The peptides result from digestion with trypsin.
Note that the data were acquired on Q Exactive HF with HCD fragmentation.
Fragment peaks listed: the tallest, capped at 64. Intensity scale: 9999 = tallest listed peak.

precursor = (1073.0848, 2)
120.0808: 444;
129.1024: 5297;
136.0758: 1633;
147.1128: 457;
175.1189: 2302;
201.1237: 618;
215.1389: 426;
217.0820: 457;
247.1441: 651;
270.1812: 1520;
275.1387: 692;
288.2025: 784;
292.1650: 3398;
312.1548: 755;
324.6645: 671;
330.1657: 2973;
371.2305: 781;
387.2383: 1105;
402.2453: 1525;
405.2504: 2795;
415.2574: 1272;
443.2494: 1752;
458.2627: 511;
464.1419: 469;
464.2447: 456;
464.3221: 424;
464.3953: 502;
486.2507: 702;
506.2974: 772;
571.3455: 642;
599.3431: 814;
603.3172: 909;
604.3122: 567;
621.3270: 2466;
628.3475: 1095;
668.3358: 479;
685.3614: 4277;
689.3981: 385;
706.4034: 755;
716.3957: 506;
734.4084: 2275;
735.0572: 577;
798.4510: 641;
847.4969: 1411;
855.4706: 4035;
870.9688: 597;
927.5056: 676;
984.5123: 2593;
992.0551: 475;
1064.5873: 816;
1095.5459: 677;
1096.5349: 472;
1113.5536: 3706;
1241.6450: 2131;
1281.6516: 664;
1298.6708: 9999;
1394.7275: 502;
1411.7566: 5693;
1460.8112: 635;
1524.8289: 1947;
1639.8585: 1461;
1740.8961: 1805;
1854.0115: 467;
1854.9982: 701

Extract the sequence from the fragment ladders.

For the precursor at m/z 1073.0848 in charge state 2+, the neutral mass is 2144.155 Da.

In the y series, reading runs from the C-terminus and begins at water plus a proton (19.018):
y1 175.1189: +156.1011 = R
y2 288.2025: +113.0836 = L/I
y3 402.2453: +114.0428 = N
y5 628.3475: +226.1022 = possibly E + P (order not shown)
y6 685.3614: +57.0139 = G
y7 798.4510: +113.0896 = L/I
y8 855.4706: +57.0196 = G
y9 984.5123: +129.0417 = E
y10 1113.5536: +129.0413 = E
y11 1241.6450: +128.0914 = K
y12 1298.6708: +57.0258 = G
y13 1411.7566: +113.0858 = L/I
y14 1524.8289: +113.0723 = L/I
y15 1639.8585: +115.0296 = D
y16 1740.8961: +101.0376 = T
Spacing between the final y ion and MH+: 404.27 = a stretch of undetermined residues

The b ladder begins at 1.007 (a proton) and is read from the N-terminus:
b2 292.1650: +291.1577 = possibly K + Y (order not shown)
b3 405.2504: +113.0854 = L/I
b4 506.2974: +101.0470 = T
b5 621.3270: +115.0296 = D
b6 734.4084: +113.0814 = L/I
b7 847.4969: +113.0885 = L/I
b 1460.8112: +613.3143 = a stretch of undetermined residues

These singly charged ions give only part of the sequence: [gap 291.1577]LTDLLGKEEGLG[gap 226.1022]NLR. Leu and Ile weigh the same, so both are written L.

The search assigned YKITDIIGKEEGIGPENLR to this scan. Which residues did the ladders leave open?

YK accounts for the 291.1577 gap (calc. 291.158).
PE accounts for the 226.1022 gap (calc. 226.095).
Peptide mass: 2144.148 Da (calculated).

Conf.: 0.99
Marked peaks: [(136.0758, "imm(Y)"), (175.1189, "y1"), (215.1389, "internal-IT"), (217.0820, "internal-TD"), (275.1387, "b2-NH3"), (288.2025, "y2"), (292.1650, "b2"), (312.1548, "internal-ITD-H2O"), (330.1657, "internal-ITD"), (387.2383, "b3-H2O"), (402.2453, "y3"), (405.2504, "b3"), (443.2494, "internal-ITDI"), (458.2627, "internal-KITD"), (506.2974, "b4"), (603.3172, "b5-H2O"), (621.3270, "b5"), (628.3475, "y5"), (668.3358, "y6-NH3"), (685.3614, "y6"), (716.3957, "b6-H2O"), (734.4084, "b6"), (798.4510, "y7"), (847.4969, "b7"), (855.4706, "y8"), (870.9688, "y16(2+)"), (927.5056, "y17(2+)"), (984.5123, "y9"), (1095.5459, "y10-H2O"), (1096.5349, "y10-NH3"), (1113.5536, "y10"), (1241.6450, "y11"), (1281.6516, "y12-NH3"), (1298.6708, "y12"), (1394.7275, "y13-NH3"), (1411.7566, "y13"), (1460.8112, "b13"), (1524.8289, "y14"), (1639.8585, "y15"), (1740.8961, "y16"), (1854.0115, "y17")]